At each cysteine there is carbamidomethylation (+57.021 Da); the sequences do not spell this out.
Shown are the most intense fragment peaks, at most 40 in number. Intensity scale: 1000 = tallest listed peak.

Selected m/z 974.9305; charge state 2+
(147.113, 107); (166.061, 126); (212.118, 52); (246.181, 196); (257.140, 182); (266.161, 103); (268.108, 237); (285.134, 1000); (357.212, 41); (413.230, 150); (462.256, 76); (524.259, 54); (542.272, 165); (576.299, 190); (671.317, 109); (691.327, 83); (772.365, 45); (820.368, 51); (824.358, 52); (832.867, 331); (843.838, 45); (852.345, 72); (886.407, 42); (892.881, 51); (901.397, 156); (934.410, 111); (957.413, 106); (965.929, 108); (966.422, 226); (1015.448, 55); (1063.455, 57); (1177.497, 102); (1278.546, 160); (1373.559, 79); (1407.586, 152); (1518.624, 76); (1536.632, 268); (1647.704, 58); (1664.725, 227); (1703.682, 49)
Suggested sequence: FHKEETNENEDNSEVK
Confidence: confident, 99%
PTMs: none; Elemental formula: C80H121N23O34; Matched intensity: 89%; Stretches of unproven order: S13-E14
Fragment assignments: 147.113 (y1) | 246.181 (y2) | 257.140 (a2) | 266.161 (internal-HK) | 285.134 (b2) | 357.212 (y3-18) | 413.230 (b3) | 462.256 (y4) | 524.259 (b4-18) | 542.272 (b4) | 576.299 (y5) | 671.317 (b5) | 691.327 (y6) | 772.365 (b6) | 820.368 (y7) | 824.358 (y14-17^2+) | 832.867 (y14^2+) | 852.345 (b14^2+) | 886.407 (b7) | 901.397 (y15^2+) | 934.410 (y8) | 965.929 (parent-18^2+) | 966.422 (parent-17^2+) | 1015.448 (b8) | 1063.455 (y9) | 1177.497 (y10) | 1278.546 (y11) | 1373.559 (b11) | 1407.586 (y12) | 1518.624 (y13-18) | 1536.632 (y13) | 1647.704 (y14-17) | 1664.725 (y14) | 1703.682 (b14)

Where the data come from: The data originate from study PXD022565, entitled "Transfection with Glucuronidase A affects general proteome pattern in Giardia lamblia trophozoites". Species sampled: Giardia duodenalis assemblage B. Recorded for this sample: strain: WBC6; material: trophozoites; genotype: wild type (untransfected); medium: modified TYI-S-33. Digestion was done with trypsin. The mass spectrometer used was Q Exactive HF, with HCD as the fragmentation method.